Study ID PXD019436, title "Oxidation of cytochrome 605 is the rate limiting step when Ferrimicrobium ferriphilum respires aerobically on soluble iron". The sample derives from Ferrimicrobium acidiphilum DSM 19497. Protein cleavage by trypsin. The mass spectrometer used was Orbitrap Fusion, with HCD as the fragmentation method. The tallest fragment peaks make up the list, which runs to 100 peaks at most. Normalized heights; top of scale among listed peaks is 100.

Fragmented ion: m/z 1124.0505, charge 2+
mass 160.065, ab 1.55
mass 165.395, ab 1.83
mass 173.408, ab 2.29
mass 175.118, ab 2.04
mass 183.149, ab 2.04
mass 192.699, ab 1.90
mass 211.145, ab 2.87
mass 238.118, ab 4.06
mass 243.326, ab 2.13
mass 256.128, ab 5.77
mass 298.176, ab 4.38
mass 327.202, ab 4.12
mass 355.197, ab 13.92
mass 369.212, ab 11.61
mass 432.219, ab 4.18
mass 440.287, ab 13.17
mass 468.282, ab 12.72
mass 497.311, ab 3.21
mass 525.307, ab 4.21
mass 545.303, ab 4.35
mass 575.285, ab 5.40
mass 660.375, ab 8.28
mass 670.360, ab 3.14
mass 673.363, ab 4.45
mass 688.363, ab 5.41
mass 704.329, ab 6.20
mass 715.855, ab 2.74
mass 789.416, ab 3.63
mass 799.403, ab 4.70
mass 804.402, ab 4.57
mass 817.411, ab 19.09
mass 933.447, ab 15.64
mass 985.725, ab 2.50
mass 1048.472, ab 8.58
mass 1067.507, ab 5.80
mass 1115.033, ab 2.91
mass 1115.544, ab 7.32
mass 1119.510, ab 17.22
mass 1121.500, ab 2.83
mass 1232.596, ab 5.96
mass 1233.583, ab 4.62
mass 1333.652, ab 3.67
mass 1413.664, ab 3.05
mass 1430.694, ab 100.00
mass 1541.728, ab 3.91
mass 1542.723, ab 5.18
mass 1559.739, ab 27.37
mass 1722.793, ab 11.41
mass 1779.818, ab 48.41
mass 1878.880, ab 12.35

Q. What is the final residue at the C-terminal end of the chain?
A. R = arginine.

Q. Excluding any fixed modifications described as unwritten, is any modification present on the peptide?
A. Yes, it bears deamidation on Q8.

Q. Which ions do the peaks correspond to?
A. y1 = 175.118 | a2 = 183.149 | b2 = 211.145 | int PSA-H2O = 238.118 | int PSA = 256.128 | b3 = 298.176 | int PSAV = 355.197 | b4 = 369.212 | y3 = 432.219 | a5 = 440.287 | b5 = 468.282 | a6 = 497.311 | b6 = 525.307 | y4 = 545.303 | int PSAVGY = 575.285 | a7 = 660.375 | b7-H2O = 670.360 | y6 = 673.363 | b7 = 688.363 | y13^2 = 715.855 | a8 = 789.416 | b8-H2O = 799.403 | y7 = 804.402 | b8 = 817.411 | y8 = 933.447 | y9 = 1048.472 | y20^2 = 1067.507 | prec-H2O^2 = 1115.033 | prec-NH3^2 = 1115.544 | y10 = 1119.510 | y11 = 1232.596 | y12 = 1333.652 | y13-NH3 = 1413.664 | y13 = 1430.694 | y14-H2O = 1541.728 | y14-NH3 = 1542.723 | y14 = 1559.739 | y15 = 1722.793 | y16 = 1779.818 | y17 = 1878.880

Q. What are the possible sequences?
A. LPSAVGYQ(deam)PTLADEMGALQER
How sure: high

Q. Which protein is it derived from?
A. ATP synthase subunit beta (atpD1, A0A0D8FYN2), residues 282 to 302.

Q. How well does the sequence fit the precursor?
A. The calculated m/z equals 1124.0517; accordingly, the error equals -1.1 ppm.

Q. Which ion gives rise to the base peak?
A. You are looking at y13 at m/z 1430.694, which corresponds to the last 13 residues (PTLADEMGALQER), charge 1+.